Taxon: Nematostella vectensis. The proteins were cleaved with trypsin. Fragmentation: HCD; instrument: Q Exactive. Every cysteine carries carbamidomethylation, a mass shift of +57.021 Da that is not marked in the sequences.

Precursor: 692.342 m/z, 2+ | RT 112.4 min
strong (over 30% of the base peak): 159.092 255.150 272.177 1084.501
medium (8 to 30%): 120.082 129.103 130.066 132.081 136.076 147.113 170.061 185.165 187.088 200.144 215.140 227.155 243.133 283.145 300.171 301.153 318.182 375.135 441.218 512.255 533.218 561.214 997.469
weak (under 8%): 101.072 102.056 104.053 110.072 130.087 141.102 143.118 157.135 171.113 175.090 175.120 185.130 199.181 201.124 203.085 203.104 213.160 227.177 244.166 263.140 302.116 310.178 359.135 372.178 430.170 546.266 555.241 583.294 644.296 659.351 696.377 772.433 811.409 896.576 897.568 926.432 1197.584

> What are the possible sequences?
WISADDLAAMYK
Assignment confidence: 0.99

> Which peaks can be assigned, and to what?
{"a2": 272.18, "y10": 1084.50, "immonium W": 159.09, "y1-H2O": 129.10, "immonium Y": 136.08, "b2": 300.17, "y4": 512.26, "y1": 147.11, "y3": 441.22, "y9": 997.47, "internal-AM": 203.09, "immonium M": 104.05, "y11": 1197.58, "y5": 583.29, "y2": 310.18, "y6": 696.38, "y7": 811.41, "internal-AM-CO": 175.09, "y8": 926.43, "internal-LA-CO": 157.14, "internal-IS": 201.12, "y1-NH3": 130.09, "internal-LA": 185.13}